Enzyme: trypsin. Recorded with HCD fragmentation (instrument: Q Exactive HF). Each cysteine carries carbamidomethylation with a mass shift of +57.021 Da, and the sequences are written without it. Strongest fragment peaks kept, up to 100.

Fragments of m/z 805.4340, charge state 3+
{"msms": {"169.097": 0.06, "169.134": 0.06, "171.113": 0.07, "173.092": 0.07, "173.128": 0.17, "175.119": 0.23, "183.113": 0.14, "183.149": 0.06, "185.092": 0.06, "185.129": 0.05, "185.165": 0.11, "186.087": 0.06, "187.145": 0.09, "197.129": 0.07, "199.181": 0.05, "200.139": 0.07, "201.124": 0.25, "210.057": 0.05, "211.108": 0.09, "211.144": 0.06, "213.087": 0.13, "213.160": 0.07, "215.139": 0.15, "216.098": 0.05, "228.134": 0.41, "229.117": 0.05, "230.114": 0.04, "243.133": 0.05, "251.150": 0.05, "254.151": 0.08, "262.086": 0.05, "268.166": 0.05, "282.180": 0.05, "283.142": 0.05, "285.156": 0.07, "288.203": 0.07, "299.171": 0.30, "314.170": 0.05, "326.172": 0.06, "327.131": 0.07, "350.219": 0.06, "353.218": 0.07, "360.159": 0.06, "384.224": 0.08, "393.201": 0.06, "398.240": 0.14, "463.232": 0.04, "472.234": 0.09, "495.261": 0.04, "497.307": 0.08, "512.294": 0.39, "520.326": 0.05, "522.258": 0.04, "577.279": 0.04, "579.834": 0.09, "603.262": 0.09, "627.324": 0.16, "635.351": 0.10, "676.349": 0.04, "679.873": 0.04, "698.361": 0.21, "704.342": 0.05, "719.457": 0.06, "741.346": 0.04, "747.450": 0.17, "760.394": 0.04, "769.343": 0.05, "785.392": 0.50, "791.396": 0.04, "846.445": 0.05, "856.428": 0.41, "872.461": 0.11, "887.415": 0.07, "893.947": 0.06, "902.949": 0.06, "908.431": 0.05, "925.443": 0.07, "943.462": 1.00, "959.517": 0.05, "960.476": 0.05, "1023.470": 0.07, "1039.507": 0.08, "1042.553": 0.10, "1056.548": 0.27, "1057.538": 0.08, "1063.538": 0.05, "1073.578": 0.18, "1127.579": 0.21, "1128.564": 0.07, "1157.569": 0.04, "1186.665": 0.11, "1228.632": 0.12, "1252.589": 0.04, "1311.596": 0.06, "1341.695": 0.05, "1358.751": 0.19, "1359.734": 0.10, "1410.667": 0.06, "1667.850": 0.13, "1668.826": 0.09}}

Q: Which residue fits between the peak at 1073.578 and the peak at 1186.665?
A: Peak-to-peak difference 113.087; matches leucine or isoleucine (L/I), residue mass 113.084.

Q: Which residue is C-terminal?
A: R, that is, arginine.

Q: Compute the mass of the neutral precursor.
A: Neutral mass = 3 × (m/z − 1.00728) = 2413.280 Da.

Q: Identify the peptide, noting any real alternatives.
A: INAVVLHPDNITAISASADSHIR
Match confidence: secure, 99%

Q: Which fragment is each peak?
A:
| m/z | ion |
|---|---|
| 171.11 | AV internal |
| 173.09 | TA internal |
| 173.13 | IS-CO internal |
| 175.12 | y1+ |
| 183.11 | IS-H2O internal |
| 185.09 | PD-CO internal |
| 185.13 | AI internal |
| 185.17 | VL-CO internal |
| 186.09 | NA internal |
| 187.15 | IT-CO internal |
| 197.13 | IT-H2O internal |
| 200.14 | a2+ |
| 201.12 | IS internal |
| 211.11 | b2-NH3+ |
| 213.09 | PD internal |
| 213.16 | VL internal |
| 215.14 | IT internal |
| 228.13 | b2+ |
| 230.11 | ASA internal |
| 251.15 | LH internal |
| 285.16 | NAV internal |
| 288.20 | y2+ |
| 299.17 | b3+ |
| 327.13 | PDN internal |
| 350.22 | VLH internal |
| 384.22 | NAVV internal |
| 393.20 | y7++ |
| 398.24 | b4+ |
| 463.23 | y9-H2O++ |
| 472.23 | y9++ |
| 495.26 | y4-NH3+ |
| 497.31 | b5+ |
| 512.29 | y4+ |
| 627.32 | y5+ |
| 635.35 | b12-H2O++ |
| 679.87 | b13++ |
| 698.36 | y6+ |
| 719.46 | a7+ |
| 747.45 | b7+ |
| 785.39 | y7+ |
| 856.43 | y8+ |
| 893.95 | y17-H2O++ |
| 902.95 | y17++ |
| 925.44 | y9-H2O+ |
| 943.46 | y9+ |
| 959.52 | b9+ |
| 1039.51 | y10-NH3+ |
| 1056.55 | y10+ |
| 1073.58 | b10+ |
| 1127.58 | y11+ |
| 1186.67 | b11+ |
| 1228.63 | y12+ |
| 1341.70 | y13+ |
| 1358.75 | b13+ |
| 1667.85 | y16+ |

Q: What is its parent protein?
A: Pre-mRNA-processing factor 19 (prp-19, Q10051, Caenorhabditis elegans), residues 254 to 276.

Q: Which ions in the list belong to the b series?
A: b2, b3, b4, b5, b7, b9, b10, b11 and b13.

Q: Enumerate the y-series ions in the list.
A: y1, y2, y4, y5, y6, y7, y8, y9, y10, y11, y12, y13, y16 and y17.

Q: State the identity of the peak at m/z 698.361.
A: The peak at m/z 698.361 is assigned to y6+, which represents the last 6 residues (ADSHIR), charge 1+.